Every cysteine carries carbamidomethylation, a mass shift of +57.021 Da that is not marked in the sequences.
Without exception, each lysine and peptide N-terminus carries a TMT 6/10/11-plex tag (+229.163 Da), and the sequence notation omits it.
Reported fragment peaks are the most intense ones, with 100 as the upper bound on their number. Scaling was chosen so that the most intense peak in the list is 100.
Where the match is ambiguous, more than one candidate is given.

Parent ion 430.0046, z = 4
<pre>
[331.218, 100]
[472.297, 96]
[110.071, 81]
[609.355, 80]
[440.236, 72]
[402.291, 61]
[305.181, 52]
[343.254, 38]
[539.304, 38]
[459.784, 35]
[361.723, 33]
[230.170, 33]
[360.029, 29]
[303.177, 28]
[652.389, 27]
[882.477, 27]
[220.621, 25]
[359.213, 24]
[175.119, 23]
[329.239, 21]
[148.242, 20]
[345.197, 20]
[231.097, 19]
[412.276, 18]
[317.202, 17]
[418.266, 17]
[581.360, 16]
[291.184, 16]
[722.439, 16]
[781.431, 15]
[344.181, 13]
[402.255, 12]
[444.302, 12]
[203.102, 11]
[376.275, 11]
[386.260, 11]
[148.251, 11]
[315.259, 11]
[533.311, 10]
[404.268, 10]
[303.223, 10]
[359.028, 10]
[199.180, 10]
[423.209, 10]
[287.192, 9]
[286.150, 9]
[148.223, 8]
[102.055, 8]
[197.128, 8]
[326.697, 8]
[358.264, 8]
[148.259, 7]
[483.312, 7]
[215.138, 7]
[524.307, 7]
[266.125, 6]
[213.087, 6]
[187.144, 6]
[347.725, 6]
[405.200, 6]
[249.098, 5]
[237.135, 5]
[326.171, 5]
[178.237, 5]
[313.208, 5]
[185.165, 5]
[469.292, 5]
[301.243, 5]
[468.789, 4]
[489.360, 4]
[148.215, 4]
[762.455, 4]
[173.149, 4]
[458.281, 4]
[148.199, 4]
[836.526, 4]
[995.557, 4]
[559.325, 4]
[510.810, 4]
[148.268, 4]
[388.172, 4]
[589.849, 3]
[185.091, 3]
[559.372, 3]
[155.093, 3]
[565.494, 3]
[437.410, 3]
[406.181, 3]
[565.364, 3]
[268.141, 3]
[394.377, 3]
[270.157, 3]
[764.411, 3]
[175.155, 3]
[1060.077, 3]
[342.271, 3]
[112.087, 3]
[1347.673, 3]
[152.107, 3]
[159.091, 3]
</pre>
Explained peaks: y1 175.119 | y2 303.177 | y3 440.236 | y3++ 220.621 | y4 539.304 | y4++ 270.157 | y5 652.389 | y5++ 326.697 | y6 781.431 | y7 882.477 | y8 995.557 | b1 343.254 | b2 472.297 | b3 609.355 | b3++ 305.181 | b4 722.439 | b4++ 361.723 | b5++ 418.266 | b6++ 468.789 | b7++ 533.311 | b8++ 589.849 | y2-NH3 286.150 | y3-NH3 423.209 | y6-NH3 764.411 | b6-H2O++ 459.784 | b7-H2O++ 524.307 | a1 315.259 | a2 444.302 | a3 581.360 | IT-CO internal 187.144 | IT-H2O internal 197.128 | TE-CO internal 203.102 | TE-H2O internal 213.087 | IT internal 215.138 | TE internal 231.097 | VH internal 237.135 | HQ internal 266.125 | ITE-H2O internal 326.171 | ITE internal 344.181 | E immonium 102.055 | H immonium 110.071 | R-NH3 immonium 112.087 | cleaved tag 230.170 | b6++ isotope 469.292
Putative peptide: LEHLITELVHQR
Assignment confidence: confident
Modifications: only the fixed ones
Formula: C74[13C]4H130N21[15N]O21
Calculated monoisotopic mass: 1715.9885 Da
Error: +0.4 ppm
Protein: AAA+ ATPase domain-containing protein (DYNC1H1, A0ABI7XU61)
Residues the ladder does not order: none

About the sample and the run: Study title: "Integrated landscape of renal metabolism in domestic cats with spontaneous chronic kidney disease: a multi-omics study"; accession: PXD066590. The analysed material came from Felis catus. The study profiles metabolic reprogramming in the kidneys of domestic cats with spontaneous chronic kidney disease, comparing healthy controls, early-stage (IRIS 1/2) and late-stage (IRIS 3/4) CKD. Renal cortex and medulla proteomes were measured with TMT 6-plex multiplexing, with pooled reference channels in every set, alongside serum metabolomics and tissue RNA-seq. Recorded for this sample: material: kidney medulla. The protein sample was treated with trypsin for digestion. Instrument | Orbitrap Fusion Lumos.